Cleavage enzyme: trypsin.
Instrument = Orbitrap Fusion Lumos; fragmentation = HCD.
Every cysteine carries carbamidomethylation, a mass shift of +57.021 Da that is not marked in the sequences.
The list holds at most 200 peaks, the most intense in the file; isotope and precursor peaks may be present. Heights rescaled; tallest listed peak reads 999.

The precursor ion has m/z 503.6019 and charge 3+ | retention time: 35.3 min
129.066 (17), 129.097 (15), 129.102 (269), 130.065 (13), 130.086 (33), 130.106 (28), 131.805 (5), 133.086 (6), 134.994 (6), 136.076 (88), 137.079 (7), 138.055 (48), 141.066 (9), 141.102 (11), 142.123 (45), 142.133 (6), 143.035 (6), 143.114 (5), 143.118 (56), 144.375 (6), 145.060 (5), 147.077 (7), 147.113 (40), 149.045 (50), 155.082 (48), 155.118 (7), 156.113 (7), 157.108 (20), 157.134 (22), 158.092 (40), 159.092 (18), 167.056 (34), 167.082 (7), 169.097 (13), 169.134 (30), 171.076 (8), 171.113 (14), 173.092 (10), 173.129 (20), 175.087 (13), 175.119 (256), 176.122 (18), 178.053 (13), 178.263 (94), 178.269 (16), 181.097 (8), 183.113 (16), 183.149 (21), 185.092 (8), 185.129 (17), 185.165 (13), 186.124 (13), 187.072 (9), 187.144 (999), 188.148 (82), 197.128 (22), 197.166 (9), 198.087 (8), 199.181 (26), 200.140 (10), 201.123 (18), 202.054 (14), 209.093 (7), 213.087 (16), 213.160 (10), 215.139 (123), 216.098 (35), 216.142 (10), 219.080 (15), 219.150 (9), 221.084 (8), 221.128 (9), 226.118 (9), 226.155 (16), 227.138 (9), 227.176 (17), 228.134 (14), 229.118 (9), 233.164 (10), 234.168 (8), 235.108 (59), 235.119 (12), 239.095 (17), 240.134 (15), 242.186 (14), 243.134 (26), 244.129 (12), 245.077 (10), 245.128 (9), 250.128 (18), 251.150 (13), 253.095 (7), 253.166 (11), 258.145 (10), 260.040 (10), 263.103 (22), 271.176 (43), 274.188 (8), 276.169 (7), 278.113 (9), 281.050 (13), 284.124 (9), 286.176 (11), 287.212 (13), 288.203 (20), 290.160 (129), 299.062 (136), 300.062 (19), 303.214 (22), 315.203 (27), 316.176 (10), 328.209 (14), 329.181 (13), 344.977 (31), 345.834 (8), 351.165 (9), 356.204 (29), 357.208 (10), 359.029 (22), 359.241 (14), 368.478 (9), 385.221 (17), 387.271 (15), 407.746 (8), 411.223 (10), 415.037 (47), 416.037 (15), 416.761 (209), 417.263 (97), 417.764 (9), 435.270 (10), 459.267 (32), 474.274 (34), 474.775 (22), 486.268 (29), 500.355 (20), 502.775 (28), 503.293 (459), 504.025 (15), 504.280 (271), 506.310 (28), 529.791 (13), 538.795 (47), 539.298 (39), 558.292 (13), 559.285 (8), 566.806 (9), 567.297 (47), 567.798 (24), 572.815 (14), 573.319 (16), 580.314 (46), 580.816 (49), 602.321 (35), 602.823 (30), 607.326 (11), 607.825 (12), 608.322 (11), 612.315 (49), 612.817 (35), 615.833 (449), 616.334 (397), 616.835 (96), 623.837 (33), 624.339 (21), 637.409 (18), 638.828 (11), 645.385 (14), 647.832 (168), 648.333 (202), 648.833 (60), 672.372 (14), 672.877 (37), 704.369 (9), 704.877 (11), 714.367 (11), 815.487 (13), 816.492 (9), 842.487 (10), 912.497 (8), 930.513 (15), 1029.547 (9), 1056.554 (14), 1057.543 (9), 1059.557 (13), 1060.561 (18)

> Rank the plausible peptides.
1. TIAM(ox)EDGLRFAIR	very strong

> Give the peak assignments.
143.118: internal GL-CO
157.108: y1-H2O
157.134: internal IA-CO
158.092: y1-NH3
171.113: internal GL
175.119: y1
176.122: y1 M+1
185.129: internal IA
187.144: a2
188.148: a2 M+1
197.128: b2-H2O
215.139: b2
216.142: b2 M+1
219.080: internal AM(ox)
245.077: internal ED
271.176: y2-NH3
286.176: b3
288.203: y2
359.241: y3
416.761: y7²⁺
417.263: internal LRF
474.274: y8²⁺
474.775: y8²⁺ M+1
506.310: y4
529.791: y9-H2O²⁺
538.795: y9²⁺
539.298: y9²⁺ M+1
580.314: y10-CH4SO²⁺
580.816: y10-CH4SO²⁺ M+1
612.315: y10²⁺
612.817: y10²⁺ M+1
615.833: y11-CH4SO²⁺
616.334: y11-CH4SO²⁺ M+1
616.835: y11-CH4SO²⁺ M+2
638.828: y11-H2O²⁺
645.385: y5-NH3
647.832: y11²⁺
648.333: y11²⁺ M+1
648.833: y11²⁺ M+2
672.372: y12-CH4SO²⁺
704.369: y12²⁺
815.487: y7-NH3
816.492: y7-NH3 M+1
930.513: y8-NH3
1059.557: y9-NH3

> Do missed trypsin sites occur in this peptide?
Missed after R9; count 1.

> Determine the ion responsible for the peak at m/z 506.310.
m/z 506.310 is assigned as y4, that is, the last 4 residues (FAIR), charge 1+.

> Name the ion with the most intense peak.
mz=187.144; ion=a2; description=the first 2 residues (TI), charge 1+, minus CO

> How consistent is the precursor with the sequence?
The error is +1.4 ppm, given a calculated m/z of 503.6012.